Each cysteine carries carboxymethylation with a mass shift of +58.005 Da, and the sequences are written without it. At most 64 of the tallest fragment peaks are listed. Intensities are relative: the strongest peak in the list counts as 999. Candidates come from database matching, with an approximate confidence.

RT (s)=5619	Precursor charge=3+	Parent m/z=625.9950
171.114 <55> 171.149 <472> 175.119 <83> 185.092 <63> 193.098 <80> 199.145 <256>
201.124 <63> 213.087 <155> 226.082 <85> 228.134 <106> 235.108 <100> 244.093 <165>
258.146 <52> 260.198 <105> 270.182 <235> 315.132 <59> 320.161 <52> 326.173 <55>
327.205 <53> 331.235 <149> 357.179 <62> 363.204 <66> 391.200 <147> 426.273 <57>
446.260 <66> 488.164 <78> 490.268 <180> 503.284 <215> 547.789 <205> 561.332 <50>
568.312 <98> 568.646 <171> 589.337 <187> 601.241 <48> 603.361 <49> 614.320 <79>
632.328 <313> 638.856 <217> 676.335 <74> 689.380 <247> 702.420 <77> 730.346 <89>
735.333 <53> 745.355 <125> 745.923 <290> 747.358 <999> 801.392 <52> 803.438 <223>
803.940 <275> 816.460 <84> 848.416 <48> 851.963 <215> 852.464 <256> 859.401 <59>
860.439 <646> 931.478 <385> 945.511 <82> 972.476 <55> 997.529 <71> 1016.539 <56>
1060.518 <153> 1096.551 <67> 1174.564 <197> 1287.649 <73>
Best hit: VVAVGYINEAIDEGDALK
Chance of being right: 0.99
Modifications: none
Formula: C83H134N20O29
Monoisotopic mass: 1874.9626 Da
Bond coverage: 14 of 17
Peaks accounted for: y2 +LK = 260.198, y3 +A = 331.235, y4 +D = 446.260, y5 +G = 503.284, y6 +E = 632.328, y7 +D = 747.358, y8 +I = 860.439, y9 +A = 931.478, y10 +E = 1060.518, y11 +N = 1174.564, y12 +I = 1287.649, b2 +VV = 199.145, b3 +A = 270.182, b5 +VG = 426.273, b6 +Y = 589.337, b7 +I = 702.420, b8 +N = 816.460, b9 +E = 945.511, b10 +A = 1016.539, y6-18 = 614.320, a2 = 171.149, internal-VA = 171.114, internal-NE-18 = 226.082, internal-IN = 228.134, internal-NE = 244.093, internal-NEA = 315.132, internal-VGY = 320.161, internal-VAVG = 327.205, internal-INE = 357.179, internal-YIN = 391.200

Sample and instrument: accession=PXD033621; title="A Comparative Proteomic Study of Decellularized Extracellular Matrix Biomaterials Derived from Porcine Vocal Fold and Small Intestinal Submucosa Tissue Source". The specimen is from Sus scrofa. Recorded for this sample: material: vocal fold; treatment: decellularized. Proteins were digested with trypsin. Recorded on Orbitrap Fusion.